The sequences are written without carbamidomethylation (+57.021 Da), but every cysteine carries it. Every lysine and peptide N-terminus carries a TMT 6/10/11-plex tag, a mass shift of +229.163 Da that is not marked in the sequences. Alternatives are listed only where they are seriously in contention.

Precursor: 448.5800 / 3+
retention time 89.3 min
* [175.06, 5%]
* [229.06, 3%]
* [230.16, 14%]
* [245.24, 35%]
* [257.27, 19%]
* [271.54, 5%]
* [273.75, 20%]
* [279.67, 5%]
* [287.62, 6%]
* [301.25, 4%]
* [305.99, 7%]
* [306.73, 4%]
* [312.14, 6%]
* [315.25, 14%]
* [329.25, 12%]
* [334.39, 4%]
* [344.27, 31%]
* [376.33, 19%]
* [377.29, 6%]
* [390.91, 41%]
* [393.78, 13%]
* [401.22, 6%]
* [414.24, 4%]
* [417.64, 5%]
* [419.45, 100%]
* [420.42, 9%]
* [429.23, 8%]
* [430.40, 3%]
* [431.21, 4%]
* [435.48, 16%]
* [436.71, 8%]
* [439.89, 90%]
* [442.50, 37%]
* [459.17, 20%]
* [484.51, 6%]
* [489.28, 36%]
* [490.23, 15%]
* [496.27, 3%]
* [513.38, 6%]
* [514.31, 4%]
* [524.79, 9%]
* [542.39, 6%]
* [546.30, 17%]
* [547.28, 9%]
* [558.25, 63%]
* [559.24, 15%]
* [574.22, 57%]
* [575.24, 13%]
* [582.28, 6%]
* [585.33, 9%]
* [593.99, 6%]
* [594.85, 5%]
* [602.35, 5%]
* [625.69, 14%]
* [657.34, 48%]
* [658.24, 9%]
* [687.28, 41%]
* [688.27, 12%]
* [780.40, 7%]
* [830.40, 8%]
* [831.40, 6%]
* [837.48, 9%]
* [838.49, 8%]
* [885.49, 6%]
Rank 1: AQEVLDFHR (confidence 99%)
Modified residues: only the fixed ones
Formula: C57[13C]4H95N16[15N]O17
Error: -1.1 ppm
Share of listed intensity explained: 42%
Taxon: Mus musculus
Measured neutral mass: 1342.718 Da
Fragment assignments:
* [175.06, 5%] [y1]
* [229.06, 3%] [unknown]
* [230.16, 14%] [y3²⁺ or y5³⁺]
* [245.24, 35%] [unknown]
* [257.27, 19%] [unknown]
* [271.54, 5%] [unknown]
* [273.75, 20%] [unknown]
* [279.67, 5%] [unknown]
* [287.62, 6%] [y4²⁺]
* [301.25, 4%] [b1]
* [305.99, 7%] [unknown]
* [306.73, 4%] [unknown]
* [312.14, 6%] [y2]
* [315.25, 14%] [unknown]
* [329.25, 12%] [b4²⁺]
* [334.39, 4%] [unknown]
* [344.27, 31%] [y5²⁺]
* [376.33, 19%] [unknown]
* [377.29, 6%] [unknown]
* [390.91, 41%] [unknown]
* [393.78, 13%] [y6²⁺]
* [401.22, 6%] [a2]
* [414.24, 4%] [unknown]
* [417.64, 5%] [unknown]
* [419.45, 100%] [unknown]
* [420.42, 9%] [unknown]
* [429.23, 8%] [b2]
* [430.40, 3%] [unknown]
* [431.21, 4%] [unknown]
* [435.48, 16%] [unknown]
* [436.71, 8%] [unknown]
* [439.89, 90%] [unknown]
* [442.50, 37%] [p-H2O³⁺]
* [459.17, 20%] [y3]
* [484.51, 6%] [unknown]
* [489.28, 36%] [unknown]
* [490.23, 15%] [unknown]
* [496.27, 3%] [unknown]
* [513.38, 6%] [unknown]
* [514.31, 4%] [unknown]
* [524.79, 9%] [unknown]
* [542.39, 6%] [unknown]
* [546.30, 17%] [unknown]
* [547.28, 9%] [unknown]
* [558.25, 63%] [b3]
* [559.24, 15%] [b3+i]
* [574.22, 57%] [y4]
* [575.24, 13%] [y4+i]
* [582.28, 6%] [unknown]
* [585.33, 9%] [b8²⁺]
* [593.99, 6%] [unknown]
* [594.85, 5%] [unknown]
* [602.35, 5%] [unknown]
* [625.69, 14%] [unknown]
* [657.34, 48%] [b4]
* [658.24, 9%] [b4+i]
* [687.28, 41%] [y5]
* [688.27, 12%] [y5+i]
* [780.40, 7%] [unknown]
* [830.40, 8%] [unknown]
* [831.40, 6%] [unknown]
* [837.48, 9%] [unknown]
* [838.49, 8%] [unknown]
* [885.49, 6%] [b6]

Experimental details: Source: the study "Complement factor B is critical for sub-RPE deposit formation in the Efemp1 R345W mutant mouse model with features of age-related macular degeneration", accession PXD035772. Sample origin: Mus musculus. Protein digestion was performed with trypsin. The instrument was Orbitrap Fusion Lumos, and the fragmentation method was CID. Fragments were measured at unit resolution, so match them within 0.5 m/z.